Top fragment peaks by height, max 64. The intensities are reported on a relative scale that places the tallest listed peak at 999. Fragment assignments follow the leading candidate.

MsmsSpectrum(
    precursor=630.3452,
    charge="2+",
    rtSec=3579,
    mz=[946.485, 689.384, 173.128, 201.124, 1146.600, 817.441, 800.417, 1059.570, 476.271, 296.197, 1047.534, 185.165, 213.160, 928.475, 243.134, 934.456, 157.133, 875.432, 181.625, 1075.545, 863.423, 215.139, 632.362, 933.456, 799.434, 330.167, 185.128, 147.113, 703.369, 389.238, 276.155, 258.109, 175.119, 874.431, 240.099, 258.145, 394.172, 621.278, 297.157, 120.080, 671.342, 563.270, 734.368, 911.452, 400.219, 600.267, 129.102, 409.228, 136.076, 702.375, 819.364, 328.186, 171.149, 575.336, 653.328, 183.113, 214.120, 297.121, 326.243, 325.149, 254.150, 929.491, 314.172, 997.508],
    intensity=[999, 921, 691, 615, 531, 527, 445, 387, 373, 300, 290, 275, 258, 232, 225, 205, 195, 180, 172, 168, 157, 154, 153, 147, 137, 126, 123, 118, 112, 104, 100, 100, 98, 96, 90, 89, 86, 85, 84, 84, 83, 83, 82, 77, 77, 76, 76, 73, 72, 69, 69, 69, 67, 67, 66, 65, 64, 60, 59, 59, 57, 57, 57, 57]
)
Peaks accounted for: [(147.113, "y1 +K"), (276.155, "y2 +E"), (389.238, "y3 +L"), (476.271, "y4 +S"), (575.336, "y5 +V"), (632.362, "y6 +G"), (689.384, "y7 +G"), (817.441, "y8 +Q"), (409.228, "y8++"), (946.485, "y9 +E"), (1059.570, "y10 +I"), (1146.600, "y11 +S"), (201.124, "b2 +IS"), (129.102, "y1-H2O"), (258.145, "y2-H2O"), (799.434, "y8-H2O"), (800.417, "y8-NH3"), (400.219, "y8-H2O++"), (928.475, "y9-H2O"), (183.113, "b2-H2O"), (296.197, "b3-H2O"), (173.128, "a2"), (214.120, "internal-GGV"), (215.139, "internal-IE-CO"), (240.099, "internal-EQ-H2O"), (243.134, "internal-IE"), (258.109, "internal-EQ"), (330.167, "internal-SIE")]
Assignment: ISIEQGGVSLEK
Est. probability: 0.99
Mods: none | Theoretical neutral mass: 1258.6769 Da | Mass error: -0.8 ppm | Backbone bonds with an ion: 11 of 11 | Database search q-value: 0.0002 | Measured neutral mass: 1258.676 Da

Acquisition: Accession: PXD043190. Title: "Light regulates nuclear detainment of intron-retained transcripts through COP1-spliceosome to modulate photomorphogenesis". This one is from Arabidopsis thaliana. Recorded for this sample: genotype: DCS3 overexpression (HA tag); treatment: immunoprecipitation bait DCS3 (HA tag). Proteolytic enzyme: trypsin. Instrument: Orbitrap Fusion, HCD.